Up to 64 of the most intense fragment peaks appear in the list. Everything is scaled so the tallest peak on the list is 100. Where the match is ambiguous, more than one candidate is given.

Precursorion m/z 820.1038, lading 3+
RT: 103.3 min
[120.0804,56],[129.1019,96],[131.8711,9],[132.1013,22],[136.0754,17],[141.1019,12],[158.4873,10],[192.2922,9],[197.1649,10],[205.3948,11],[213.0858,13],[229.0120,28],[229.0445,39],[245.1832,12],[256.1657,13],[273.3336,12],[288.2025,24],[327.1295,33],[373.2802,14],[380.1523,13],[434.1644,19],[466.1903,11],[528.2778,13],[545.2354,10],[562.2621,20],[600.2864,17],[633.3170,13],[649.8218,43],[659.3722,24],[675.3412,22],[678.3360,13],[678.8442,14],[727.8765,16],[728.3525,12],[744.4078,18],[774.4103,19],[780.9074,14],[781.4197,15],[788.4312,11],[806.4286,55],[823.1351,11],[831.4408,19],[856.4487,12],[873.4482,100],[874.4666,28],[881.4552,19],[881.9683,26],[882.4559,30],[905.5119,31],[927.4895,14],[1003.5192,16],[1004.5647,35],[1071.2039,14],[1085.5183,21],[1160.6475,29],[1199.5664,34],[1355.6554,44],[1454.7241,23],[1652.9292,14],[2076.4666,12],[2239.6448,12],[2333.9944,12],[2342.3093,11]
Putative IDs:
1. KGMSLNLEPDNVGVVVFGNDKLI | near certain
Modifications: none | Chemical formula: C109H180N28O34S | Monoisotopic mass: 2457.2937 Da | Mass error: -1.7 ppm | Backbone bonds with an ion: 13 of 22 | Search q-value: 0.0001 | Protein match: ATP synthase F(1) complex subunit alpha, mitochondrial (ATP5F1A, P25705) | Protein's organism: Homo sapiens | Neutral mass: 2457.290 Da
Explained peaks: 120.0804 is imm F, 132.1013 is y_1, 213.0858 is int. PD, 245.1832 is y_2, 256.1657 is int. VGV, 327.1295 is int. PDN, 373.2802 is y_3, 434.1644 is int. FGND, 600.2864 is b_11²⁺, 649.8218 is b_12²⁺, 659.3722 is y_6, 678.3360 is b_13²⁺, 727.8765 is b_14²⁺, 744.4078 is b_7, 788.4312 is y_7-H2O, 806.4286 is y_7, 873.4482 is b_8, 905.5119 is y_8, 1004.5647 is y_9, 1085.5183 is b_10, 1160.6475 is y_11, 1199.5664 is b_11, 1355.6554 is b_13, 1454.7241 is b_14

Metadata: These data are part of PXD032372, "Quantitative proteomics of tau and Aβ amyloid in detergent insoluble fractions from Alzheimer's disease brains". Species sampled: Homo sapiens. Sample conditions: material: frontal cortex; clinical group: Alzheimer's disease. Digest: Lys-N. Recorded with HCD fragmentation (instrument: Orbitrap Eclipse).